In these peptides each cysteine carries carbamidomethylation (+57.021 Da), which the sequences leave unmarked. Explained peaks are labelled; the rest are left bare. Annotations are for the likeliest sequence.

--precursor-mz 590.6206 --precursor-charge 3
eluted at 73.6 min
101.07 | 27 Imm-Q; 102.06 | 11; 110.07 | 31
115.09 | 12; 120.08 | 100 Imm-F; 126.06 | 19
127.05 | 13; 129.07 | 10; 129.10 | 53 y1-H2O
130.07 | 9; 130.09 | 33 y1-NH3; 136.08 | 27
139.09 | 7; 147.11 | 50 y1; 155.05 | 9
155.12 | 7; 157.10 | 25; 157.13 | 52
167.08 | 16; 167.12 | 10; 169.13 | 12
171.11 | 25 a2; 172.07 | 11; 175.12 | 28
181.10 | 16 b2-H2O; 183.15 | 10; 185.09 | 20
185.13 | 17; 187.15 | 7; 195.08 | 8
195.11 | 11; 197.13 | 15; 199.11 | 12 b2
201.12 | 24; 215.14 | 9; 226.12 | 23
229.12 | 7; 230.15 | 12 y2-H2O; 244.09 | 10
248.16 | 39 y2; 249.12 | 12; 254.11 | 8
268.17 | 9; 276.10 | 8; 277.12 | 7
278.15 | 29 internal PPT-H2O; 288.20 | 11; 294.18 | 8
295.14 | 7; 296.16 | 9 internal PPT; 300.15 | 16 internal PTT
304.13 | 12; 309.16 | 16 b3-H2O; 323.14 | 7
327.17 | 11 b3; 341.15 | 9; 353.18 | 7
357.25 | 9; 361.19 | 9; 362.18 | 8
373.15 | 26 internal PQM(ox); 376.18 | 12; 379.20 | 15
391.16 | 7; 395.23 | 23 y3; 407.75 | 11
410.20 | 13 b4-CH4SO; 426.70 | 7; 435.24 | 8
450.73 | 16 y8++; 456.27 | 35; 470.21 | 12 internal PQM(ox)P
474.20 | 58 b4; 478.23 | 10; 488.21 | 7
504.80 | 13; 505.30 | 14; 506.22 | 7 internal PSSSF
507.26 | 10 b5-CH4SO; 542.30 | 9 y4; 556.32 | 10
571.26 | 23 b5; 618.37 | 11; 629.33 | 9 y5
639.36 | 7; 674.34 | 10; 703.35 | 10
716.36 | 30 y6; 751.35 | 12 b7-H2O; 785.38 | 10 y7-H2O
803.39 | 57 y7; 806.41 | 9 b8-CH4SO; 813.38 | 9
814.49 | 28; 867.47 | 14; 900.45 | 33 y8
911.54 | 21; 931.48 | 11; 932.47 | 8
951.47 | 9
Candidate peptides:
1. TPQM(ox)PPTTPSSSFFTK, probability 99%
Chemical formula: C79H120N18O26S
Calculated monoisotopic mass: 1768.8342 Da
Error: +3.3 ppm
Share of listed intensity explained: 47%
Source protein: Gamma-interferon-inducible protein 16 (IFI16, Q16666)
Residues: 428-443
Precursor neutral mass: 1768.840 Da

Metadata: Organism of origin: Homo sapiens. The sample: strain: HUVEC (primary human umbilical vein endothelial cells); material: endothelial cells; treatment: interleukin 1-beta; extract: nuclear protein fraction; method: label-free DDA, Q Exactive. Proteins were subjected to digestion with trypsin. The experiment used HCD for fragmentation.